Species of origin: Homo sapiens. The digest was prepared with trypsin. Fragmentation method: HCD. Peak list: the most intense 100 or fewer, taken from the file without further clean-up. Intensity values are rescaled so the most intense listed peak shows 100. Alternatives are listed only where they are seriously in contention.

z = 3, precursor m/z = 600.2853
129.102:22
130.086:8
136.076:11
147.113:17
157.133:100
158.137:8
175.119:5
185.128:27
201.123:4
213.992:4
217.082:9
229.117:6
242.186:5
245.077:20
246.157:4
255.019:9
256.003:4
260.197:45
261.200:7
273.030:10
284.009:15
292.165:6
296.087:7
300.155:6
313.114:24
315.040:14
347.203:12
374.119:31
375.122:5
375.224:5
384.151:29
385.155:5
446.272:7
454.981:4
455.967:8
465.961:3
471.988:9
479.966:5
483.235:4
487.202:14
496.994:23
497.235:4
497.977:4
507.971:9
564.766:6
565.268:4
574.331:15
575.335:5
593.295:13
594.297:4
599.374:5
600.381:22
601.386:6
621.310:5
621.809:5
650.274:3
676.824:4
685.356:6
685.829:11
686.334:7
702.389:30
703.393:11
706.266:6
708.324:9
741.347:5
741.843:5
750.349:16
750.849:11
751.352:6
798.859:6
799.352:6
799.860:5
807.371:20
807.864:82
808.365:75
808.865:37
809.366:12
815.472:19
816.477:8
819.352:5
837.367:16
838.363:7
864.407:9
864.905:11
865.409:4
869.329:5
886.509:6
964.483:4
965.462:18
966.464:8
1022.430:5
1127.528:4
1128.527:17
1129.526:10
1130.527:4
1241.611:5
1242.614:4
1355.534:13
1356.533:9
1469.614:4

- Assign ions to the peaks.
  157.13 is a2, 807.86 is y13^2+, 808.37 is y13^2+ M+1, 260.20 is y2, 808.87 is y13^2+ M+2, 374.12 is DEE internal, 185.13 is b2, 129.10 is y1-18, 245.08 is DE internal, 965.46 is y8, 147.11 is y1, 1128.53 is y9, 750.35 is y12^2+, 837.37 is y7, 487.20 is LDEE internal, 593.30 is y5, 809.37 is y13^2+ M+3, 750.85 is y12^2+ M+1, 864.91 is y14^2+ M+1, 136.08 is imm. Y, 685.83 is y11^2+, 1129.53 is y9 M+1, 864.41 is y14^2+, 708.32 is y6, 217.08 is DE-28 internal, 130.09 is y1-17, 966.46 is y8 M+1, 158.14 is a2 M+1, 686.33 is y11^2+ M+1, 261.20 is y2 M+1, 798.86 is y13-18^2+, 292.17 is YK internal, 229.12 is LD internal, 300.16 is b3, 751.35 is y12^2+ M+2, 564.77 is y9^2+, 621.31 is y10^2+, 375.22 is y3, 819.35 is y7-18, 741.84 is y12-17^2+, 741.35 is y12-18^2+, 621.81 is y10^2+ M+1, 1241.61 is y10, 375.12 is DEE internal M+1, 242.19 is y2-18, 676.82 is y11-18^2+, 483.24 is y8^2+, 1130.53 is y9 M+2, 201.12 is LD-28 internal, 594.30 is y5 M+1, 565.27 is y9^2+ M+1, 1242.61 is y10 M+1, 865.41 is y14^2+ M+2

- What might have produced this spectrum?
  * ALDEELYKQ(deam)DSMDLK [99%]

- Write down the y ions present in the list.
  y1, y2, y3, y5, y6, y7, y8, y9, y10, y11, y12, y13 and y14.

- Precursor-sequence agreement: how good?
  Error in ppm: -0.1 (calculated m/z 600.2854).